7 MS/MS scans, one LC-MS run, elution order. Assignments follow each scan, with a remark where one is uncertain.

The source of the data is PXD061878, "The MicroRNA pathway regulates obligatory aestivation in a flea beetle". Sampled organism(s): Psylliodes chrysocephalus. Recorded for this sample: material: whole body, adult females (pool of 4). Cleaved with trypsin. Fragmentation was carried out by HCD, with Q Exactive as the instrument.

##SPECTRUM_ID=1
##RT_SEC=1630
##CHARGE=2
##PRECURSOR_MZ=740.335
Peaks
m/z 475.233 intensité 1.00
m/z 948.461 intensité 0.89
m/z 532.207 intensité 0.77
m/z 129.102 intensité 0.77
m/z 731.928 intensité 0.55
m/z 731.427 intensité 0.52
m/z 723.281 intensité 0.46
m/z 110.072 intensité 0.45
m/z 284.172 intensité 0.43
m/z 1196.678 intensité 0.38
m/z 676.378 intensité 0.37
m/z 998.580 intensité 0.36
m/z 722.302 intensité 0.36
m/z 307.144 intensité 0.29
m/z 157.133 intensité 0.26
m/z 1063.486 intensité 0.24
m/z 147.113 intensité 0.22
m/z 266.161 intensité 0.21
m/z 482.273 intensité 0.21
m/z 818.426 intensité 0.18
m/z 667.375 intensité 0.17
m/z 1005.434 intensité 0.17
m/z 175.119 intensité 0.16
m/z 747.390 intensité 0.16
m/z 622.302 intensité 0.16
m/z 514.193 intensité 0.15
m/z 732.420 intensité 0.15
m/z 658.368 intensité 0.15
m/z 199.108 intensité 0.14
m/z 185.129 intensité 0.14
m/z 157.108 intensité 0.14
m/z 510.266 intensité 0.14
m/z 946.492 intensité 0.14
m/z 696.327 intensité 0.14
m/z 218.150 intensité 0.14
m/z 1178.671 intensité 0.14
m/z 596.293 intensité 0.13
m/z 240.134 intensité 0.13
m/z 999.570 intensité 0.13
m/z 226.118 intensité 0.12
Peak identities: 147.11: y1 +K; 307.14: y2 +C(cam); 475.23: y4 +PA; 622.30: y5 +F; 948.46: y8 +PQT; 1063.49: y9 +D; 596.29: y10++ +K; 532.21: b4; 1005.43: b8; 129.10: y1-H2O; 514.19: b4-H2O
Rank 1: (fo)-MEKDPQTFPAC(cam)K 85%
Bond coverage: 7 of 11
Residues whose order the peaks leave open: M1-E2, P5-T7, P9-A10

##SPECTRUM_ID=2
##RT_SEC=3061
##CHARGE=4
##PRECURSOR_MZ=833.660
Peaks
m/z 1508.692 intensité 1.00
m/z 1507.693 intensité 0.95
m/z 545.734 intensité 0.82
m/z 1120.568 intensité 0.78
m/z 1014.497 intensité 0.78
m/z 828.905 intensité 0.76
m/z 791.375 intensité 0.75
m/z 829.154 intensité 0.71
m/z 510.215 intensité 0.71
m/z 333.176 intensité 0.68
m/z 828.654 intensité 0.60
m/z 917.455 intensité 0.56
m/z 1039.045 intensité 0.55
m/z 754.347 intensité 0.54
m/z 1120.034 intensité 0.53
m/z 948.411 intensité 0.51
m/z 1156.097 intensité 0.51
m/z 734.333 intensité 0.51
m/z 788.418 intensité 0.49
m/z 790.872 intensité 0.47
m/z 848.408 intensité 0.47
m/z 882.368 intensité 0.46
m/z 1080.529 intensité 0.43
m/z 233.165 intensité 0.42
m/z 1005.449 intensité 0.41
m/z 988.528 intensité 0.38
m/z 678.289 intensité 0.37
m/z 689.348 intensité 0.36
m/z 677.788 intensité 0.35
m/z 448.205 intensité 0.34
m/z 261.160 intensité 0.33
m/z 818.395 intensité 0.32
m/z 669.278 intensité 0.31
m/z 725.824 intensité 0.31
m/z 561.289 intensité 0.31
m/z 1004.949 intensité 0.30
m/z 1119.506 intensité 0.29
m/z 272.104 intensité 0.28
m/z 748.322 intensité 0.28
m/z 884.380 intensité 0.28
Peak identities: 333.18: y3 +GEK; 448.21: y4 +D; 561.29: y5 +I; 689.35: y6 +Q; 788.42: y7 +V; 917.46: y8 +E; 1080.53: y9 +Y; 1507.69: y13; 754.35: y13++; 818.40: y14++ +K; 882.37: b7; 510.22: b8++ +H; 545.73: b9++ +A; 677.79: b11++ +YT; 734.33: b12++ +L; 790.87: b13++ +I; 272.10: b2-NH3; 669.28: b11-NH3++; 725.82: b12-NH3++; 828.65: precursor-NH3++++; 678.29: b11++ isotope; 791.38: b13++ isotope; 828.91: precursor-NH3++++ isotope; 829.15: precursor-NH3++++ 2nd isotope; 1508.69: y13 isotope
Rank 1: C(cam)KDDVYTHAYTLIIKPDNTYEVQIDGEK with an M+3 precursor 99%
Bond coverage: 15 of 27
Residues whose order the peaks leave open: C1-T7, Y10-T11, P16-T19, G26-K28

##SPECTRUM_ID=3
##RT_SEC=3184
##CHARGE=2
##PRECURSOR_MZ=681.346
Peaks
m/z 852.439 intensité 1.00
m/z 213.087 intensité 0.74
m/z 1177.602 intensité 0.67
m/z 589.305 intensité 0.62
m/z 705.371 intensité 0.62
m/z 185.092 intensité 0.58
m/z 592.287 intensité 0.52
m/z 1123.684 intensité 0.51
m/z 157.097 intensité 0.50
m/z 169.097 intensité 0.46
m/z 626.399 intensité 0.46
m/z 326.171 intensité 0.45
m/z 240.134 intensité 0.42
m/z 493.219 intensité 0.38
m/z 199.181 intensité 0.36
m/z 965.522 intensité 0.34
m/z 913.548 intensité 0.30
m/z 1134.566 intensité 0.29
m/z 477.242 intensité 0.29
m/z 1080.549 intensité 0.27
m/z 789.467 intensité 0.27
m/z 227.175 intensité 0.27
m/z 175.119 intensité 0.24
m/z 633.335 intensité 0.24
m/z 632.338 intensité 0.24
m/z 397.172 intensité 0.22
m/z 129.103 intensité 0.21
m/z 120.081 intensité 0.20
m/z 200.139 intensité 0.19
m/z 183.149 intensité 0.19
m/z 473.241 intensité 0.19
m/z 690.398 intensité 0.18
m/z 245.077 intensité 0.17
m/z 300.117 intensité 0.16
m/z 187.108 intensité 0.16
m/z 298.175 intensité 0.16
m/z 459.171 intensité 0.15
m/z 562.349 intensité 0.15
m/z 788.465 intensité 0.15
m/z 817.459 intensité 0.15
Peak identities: 175.12: y1 +R; 493.22: y4 +C(cam)AS; 592.29: y5 +V; 705.37: y6 +L; 852.44: y7 +F; 965.52: y8 +I; 1080.55: y9 +D; 1177.60: y10 +P; 589.31: y10++; 185.09: b2 +PS; 397.17: b4 +PD; 157.10: a2; 213.09: int(PD); 300.12: int(SPD); 326.17: int(PDI); 473.24: int(PDIF); 120.08: immonium F
Rank 1: PSPDIFLVC(cam)ASR 99%
Bond coverage: 8 of 11
Residues whose order the peaks leave open: P1-S2, C9-S11

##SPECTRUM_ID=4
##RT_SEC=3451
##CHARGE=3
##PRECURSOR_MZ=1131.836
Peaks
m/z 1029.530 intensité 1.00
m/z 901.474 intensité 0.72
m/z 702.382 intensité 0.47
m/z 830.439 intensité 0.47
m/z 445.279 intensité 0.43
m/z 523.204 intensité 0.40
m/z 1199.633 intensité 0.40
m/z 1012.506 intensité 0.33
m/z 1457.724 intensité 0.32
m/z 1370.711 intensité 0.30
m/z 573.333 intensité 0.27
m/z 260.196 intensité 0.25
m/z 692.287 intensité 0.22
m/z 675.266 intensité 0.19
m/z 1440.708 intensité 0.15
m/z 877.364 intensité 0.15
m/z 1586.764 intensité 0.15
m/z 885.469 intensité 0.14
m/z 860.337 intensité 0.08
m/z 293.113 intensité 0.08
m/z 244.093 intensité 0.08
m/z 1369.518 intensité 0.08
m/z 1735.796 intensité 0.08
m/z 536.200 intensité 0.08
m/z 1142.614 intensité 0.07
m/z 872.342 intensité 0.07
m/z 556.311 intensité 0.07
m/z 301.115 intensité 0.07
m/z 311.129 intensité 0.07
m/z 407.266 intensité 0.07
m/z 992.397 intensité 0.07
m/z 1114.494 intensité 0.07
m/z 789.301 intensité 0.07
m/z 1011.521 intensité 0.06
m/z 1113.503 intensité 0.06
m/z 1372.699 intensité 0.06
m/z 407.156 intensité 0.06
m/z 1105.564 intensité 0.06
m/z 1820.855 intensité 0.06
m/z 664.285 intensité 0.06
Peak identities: 260.20: y2 +LK; 445.28: y4 +GQ; 573.33: y5 +Q; 702.38: y6 +E; 830.44: y7 +Q; 901.47: y8 +A; 1029.53: y9 +Q; 1142.61: y10 +I; 1199.63: y11 +G; 1370.71: y13 +GN; 1457.72: y14 +S; 1586.76: y15 +E; 1820.86: y17 +SF; 293.11: b2 +YE; 407.16: b3 +N; 536.20: b4 +E; 692.29: b6 +GV; 877.36: b8 +NA; 992.40: b9 +D; 556.31: y5-NH3; 1011.52: y9-H2O; 1012.51: y9-NH3; 1440.71: y14-NH3; 675.27: b6-NH3; 789.30: b7-NH3; 860.34: b8-NH3; 1369.52: b13-NH3; 244.09: int(EN); 301.12: int(NEG)
Rank 1: YENEGVNADGSYSWSFESGNGIQAQEQGQLK with an M+1 precursor 99%
Bond coverage: 19 of 30
Residues whose order the peaks leave open: Y1-E2, G5-V6, N7-A8, G10-W14, S15-F16, G19-N20, G28-Q29, L30-K31

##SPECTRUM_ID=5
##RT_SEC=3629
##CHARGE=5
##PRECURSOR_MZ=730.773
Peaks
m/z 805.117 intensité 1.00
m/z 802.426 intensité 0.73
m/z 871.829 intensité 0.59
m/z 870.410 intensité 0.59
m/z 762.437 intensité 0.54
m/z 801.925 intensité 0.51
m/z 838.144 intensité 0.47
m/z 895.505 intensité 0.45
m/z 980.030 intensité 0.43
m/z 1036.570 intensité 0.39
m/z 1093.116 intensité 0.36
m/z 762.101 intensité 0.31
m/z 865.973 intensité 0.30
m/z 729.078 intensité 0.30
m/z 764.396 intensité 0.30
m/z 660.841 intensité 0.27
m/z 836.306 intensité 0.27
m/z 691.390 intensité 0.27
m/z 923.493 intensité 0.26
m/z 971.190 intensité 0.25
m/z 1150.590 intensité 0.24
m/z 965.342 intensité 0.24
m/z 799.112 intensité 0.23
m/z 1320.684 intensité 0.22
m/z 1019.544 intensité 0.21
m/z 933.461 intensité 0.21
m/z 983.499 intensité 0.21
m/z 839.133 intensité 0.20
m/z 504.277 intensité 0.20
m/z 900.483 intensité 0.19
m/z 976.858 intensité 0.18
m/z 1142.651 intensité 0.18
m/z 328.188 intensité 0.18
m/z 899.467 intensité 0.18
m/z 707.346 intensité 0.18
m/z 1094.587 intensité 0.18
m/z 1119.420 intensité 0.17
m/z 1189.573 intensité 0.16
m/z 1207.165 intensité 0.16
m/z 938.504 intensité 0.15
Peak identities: 1094.59: y10; 1320.68: y12 +PE; 660.84: y12++; 801.93: y15++ +PGK; 865.97: y16++ +K; 923.49: y17++ +D; 980.03: y18++ +L; 1036.57: y19++ +I; 691.39: y19+++; 1093.12: y20++ +I; 729.08: y20+++; 1142.65: y21++ +V; 762.10: y21+++; 1207.17: y22++ +E; 805.12: y22+++; 838.14: y23+++ +V; 871.83: y24+++ +T; 895.51: y25+++ +A; 938.50: y26+++ +E; 976.86: y27+++ +D; 836.31: b8; 965.34: b9 +E; 1019.54: y9-H2O; 1119.42: b11-H2O; 328.19: int(VEV); 762.44: y21+++ isotope; 802.43: y15++ isotope
Rank 1: AENDSGFDEATVEVIILDKPGKPEGPLDVTEVHK with an M+1 precursor 90%
Bond coverage: 15 of 33
Residues whose order the peaks leave open: A1-F7, P20-K22, P23-E24, G25-K34

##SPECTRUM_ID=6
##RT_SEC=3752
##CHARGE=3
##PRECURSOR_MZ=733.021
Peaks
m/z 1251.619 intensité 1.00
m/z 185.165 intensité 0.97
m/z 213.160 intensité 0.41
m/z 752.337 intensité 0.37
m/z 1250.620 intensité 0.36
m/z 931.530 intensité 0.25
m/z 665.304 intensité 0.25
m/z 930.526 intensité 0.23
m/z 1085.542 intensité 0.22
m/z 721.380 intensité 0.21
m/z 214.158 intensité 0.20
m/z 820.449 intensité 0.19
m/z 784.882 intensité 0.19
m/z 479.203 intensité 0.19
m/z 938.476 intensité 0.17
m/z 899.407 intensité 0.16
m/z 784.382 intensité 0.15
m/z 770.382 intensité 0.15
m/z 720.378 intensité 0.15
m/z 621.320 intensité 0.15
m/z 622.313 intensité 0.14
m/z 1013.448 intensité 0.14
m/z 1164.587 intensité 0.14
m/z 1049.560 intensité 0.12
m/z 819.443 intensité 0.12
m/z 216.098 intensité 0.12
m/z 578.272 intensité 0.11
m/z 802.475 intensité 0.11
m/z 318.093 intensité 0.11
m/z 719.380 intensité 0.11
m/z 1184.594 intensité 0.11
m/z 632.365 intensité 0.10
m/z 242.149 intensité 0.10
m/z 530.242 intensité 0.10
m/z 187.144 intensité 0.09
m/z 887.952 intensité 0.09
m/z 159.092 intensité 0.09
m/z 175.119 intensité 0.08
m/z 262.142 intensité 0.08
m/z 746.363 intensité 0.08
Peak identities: 175.12: y1 +R; 479.20: y4 +SC(cam)G; 578.27: y5 +V; 665.30: y6 +S; 752.34: y7 +S; 899.41: y8 +F; 1013.45: y9 +N; 242.15: b2 +(cam)-AL; 938.48: b8; 1085.54: b9 +F; 214.16: a2
Rank 1: (cam)-ALAPHLDYFVNFSSVSC(cam)GR 65%

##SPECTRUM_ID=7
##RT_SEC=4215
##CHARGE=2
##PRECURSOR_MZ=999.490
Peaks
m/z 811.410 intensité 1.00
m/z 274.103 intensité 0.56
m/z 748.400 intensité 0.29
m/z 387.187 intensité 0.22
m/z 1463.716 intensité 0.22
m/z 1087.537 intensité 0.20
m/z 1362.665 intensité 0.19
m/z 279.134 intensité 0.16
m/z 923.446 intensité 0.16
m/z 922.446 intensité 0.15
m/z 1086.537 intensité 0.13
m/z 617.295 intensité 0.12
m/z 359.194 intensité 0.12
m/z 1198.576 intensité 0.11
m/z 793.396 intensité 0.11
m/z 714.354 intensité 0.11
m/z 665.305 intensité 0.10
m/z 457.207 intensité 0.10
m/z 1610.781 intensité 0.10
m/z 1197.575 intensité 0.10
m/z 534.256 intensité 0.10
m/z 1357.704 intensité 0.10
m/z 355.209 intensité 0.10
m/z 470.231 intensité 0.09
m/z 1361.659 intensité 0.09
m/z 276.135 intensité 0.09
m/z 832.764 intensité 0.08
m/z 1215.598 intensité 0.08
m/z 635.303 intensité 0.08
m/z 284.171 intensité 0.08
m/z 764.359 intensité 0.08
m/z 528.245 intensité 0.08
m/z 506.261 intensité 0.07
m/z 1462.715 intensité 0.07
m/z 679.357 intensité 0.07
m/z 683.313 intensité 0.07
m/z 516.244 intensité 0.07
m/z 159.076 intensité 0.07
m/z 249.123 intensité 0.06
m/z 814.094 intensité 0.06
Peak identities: 284.17: y2 +HK; 355.21: y3 +A; 470.23: y4 +D; 714.35: y6 +PF; 811.41: y7 +P; 1086.54: y9 +FQ; 1361.66: y11 +FQ; 1462.72: y12 +T; 159.08: b2 +SA; 274.10: b3 +D; 387.19: b4 +L; 534.26: b5 +F; 635.30: b6 +T; 793.40: y7-H2O; 922.45: y8-NH3; 1197.58: y10-NH3; 516.24: b5-H2O; 764.36: b7-H2O; 359.19: a4; 506.26: a5; 249.12: int(FT); 276.14: int(FQ); 457.21: int(PPFD); 528.25: int(PPFDA); 665.31: int(PPFDAH); 923.45: y8-NH3 isotope; 1087.54: y9 isotope; 1198.58: y10-NH3 isotope; 1362.67: y11 isotope; 1463.72: y12 isotope
Rank 1: SADLFTFQFQPPFDAHK with an M+2 precursor 99%
Bond coverage: 11 of 16
Residues whose order the peaks leave open: S1-A2, F7-Q8, F9-Q10, P12-F13, H16-K17